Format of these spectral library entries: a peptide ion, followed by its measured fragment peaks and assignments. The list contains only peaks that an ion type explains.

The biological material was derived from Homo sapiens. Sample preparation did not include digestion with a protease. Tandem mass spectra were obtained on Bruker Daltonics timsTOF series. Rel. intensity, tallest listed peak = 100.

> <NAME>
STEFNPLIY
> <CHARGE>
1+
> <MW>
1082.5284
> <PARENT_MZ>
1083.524
295.162;10 y2
324.222;31 PLI internal
472.249;12 FNPL internal
505.298;100 y4
561.228;20 b5-H2O
562.206;34 b5-NH3
579.238;48 b5
619.337;19 y5
659.269;38 b6-NH3
660.262;10 b6-NH3 13C
676.289;52 b6
761.386;26 a7
771.367;23 b7-H2O
772.344;63 b7-NH3
789.376;71 b7
874.463;19 a8
885.442;39 b8-NH3
902.459;72 b8
Match probability: 99%